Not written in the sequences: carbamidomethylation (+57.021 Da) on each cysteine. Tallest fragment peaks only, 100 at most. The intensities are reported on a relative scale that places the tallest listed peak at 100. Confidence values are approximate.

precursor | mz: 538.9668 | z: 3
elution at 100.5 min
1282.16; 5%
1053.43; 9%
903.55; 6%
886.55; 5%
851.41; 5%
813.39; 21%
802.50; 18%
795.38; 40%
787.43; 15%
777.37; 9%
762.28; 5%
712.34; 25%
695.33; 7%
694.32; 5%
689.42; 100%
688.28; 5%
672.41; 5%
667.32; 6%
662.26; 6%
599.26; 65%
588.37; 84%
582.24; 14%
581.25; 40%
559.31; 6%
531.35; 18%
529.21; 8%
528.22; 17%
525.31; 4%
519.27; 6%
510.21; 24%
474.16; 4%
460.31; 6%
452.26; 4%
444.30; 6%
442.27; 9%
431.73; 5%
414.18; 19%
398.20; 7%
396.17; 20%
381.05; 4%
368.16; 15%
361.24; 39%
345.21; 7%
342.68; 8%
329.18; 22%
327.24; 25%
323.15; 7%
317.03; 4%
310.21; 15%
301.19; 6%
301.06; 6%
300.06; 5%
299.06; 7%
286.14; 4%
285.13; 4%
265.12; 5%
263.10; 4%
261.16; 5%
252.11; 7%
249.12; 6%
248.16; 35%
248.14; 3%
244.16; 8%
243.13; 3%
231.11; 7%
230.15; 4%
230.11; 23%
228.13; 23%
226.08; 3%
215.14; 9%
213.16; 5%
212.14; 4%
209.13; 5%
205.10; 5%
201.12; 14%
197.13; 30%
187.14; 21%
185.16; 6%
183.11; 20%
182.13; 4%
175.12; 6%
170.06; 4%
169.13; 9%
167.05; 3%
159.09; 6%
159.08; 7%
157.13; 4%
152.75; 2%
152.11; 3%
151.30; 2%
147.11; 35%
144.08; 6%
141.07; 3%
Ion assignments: [(147.11, "y1 +K"), (248.16, "y2 +T"), (361.24, "y3 +L"), (460.31, "y4 +V"), (531.35, "y5 +A"), (588.37, "y6 +G"), (689.42, "y7 +T"), (345.21, "y7 2+"), (802.50, "y8 +L"), (903.55, "y9 +T"), (414.18, "b3 +EFH"), (528.22, "b4 +N"), (599.26, "b5 +A"), (712.34, "b6 +L"), (813.39, "b7 +T"), (230.15, "y2-H2O"), (396.17, "b3-H2O"), (510.21, "b4-H2O"), (581.25, "b5-H2O"), (795.38, "b7-H2O"), (398.20, "b7-H2O 2+"), (249.12, "a2"), (141.07, "internal TG-H2O"), (159.08, "internal TG"), (185.16, "internal VL-CO"), (187.14, "internal LT-CO"), (197.13, "internal LT-H2O"), (213.16, "internal VL"), (215.14, "internal LT"), (228.13, "internal GAV"), (230.11, "internal TGA"), (252.11, "internal HN"), (285.13, "internal FH"), (323.15, "internal HNA"), (329.18, "internal TGAV")]
Suggested sequence: EFHNALTLTGAVLTK
Estimated probability: 99%
Alternatives: none close
Elemental formula: C73H119N19O22
Monoisotopic mass: 1613.8777 Da
Share of listed intensity explained: 67%
Cleavages seen: 12 of 14
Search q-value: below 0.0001
Protein match: Signal recognition particle receptor FtsY (ftsY, A0A1Z3NAD6)
Location: 341-355
Protein's organism: Bdellovibrio bacteriovorus
Neutral mass: 1613.879 Da

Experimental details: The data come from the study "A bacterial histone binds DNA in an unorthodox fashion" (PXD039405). Recorded for this sample: organism: Bdellovibrio bacteriovorus; material: cells; extract: whole cell extract; method: Q Exactive, HCD, 120 min gradient. The peptides result from digestion with trypsin. These are HCD spectra.